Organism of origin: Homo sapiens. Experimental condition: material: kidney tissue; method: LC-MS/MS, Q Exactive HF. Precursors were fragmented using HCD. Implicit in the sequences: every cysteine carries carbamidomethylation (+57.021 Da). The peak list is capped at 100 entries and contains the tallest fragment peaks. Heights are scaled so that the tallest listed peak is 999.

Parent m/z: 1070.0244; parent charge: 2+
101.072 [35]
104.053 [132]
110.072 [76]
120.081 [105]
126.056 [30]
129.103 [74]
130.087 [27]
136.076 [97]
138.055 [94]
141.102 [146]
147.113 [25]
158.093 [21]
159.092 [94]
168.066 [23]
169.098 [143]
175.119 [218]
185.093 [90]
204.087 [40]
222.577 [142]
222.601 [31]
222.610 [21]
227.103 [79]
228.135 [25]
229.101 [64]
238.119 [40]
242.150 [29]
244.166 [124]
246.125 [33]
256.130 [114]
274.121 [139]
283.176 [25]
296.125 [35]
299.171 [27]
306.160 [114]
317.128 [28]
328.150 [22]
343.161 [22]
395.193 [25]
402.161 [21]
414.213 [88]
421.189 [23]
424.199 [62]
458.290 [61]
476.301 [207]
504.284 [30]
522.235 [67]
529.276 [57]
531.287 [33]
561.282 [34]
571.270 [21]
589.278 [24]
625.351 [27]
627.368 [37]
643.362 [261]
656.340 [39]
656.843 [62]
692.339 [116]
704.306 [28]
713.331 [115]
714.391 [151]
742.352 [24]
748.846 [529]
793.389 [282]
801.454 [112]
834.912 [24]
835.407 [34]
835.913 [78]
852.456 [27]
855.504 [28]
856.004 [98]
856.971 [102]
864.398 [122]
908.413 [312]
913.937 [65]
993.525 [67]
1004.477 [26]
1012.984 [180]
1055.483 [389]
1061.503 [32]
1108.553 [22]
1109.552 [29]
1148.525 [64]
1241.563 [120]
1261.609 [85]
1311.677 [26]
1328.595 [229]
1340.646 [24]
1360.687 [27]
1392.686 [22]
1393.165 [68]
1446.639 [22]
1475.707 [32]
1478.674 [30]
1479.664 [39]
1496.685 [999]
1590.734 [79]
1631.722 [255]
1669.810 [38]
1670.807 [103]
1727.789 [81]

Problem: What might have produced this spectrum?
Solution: (ac)-PSFLRAPSWFDTGLSEMR 99%

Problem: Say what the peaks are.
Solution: y(13) 1496.685, y(13)^2 748.846, y(9) 1055.483, y(8) 908.413, y(7) 793.389, b(5) 643.362, y(11) 1328.595, y(1) 175.119, b(6) 714.391, int(AP-CO) 141.102, int(AP) 169.098, int(SW) 274.121, immonium M 104.053, y(10) 1241.563, y(6) 692.339, y(12)^2 713.331, y(2) 306.160, int(APS) 256.130, immonium F 120.081, immonium W 159.092, int(PS) 185.093, b(2) 227.103, y(4) 522.235, int(APS-H2O) 238.119, y(13)-NH3 1479.664, int(SW-CO) 246.125, precursor-NH3^2 1061.503, y(13)-H2O 1478.674, b(5)-H2O 625.351, int(SWF) 421.189, y(1)-NH3 158.093

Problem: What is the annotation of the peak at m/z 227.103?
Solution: Assignment for m/z 227.103: b(2), i.e. the first 2 residues (PS), charge 1+.

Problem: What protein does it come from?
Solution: Alpha-crystallin B chain (CRYAB, P02511), residues 52 to 69.

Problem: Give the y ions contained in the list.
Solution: y1, y2, y4, y6, y7, y8, y9, y10, y11, y12 and y13.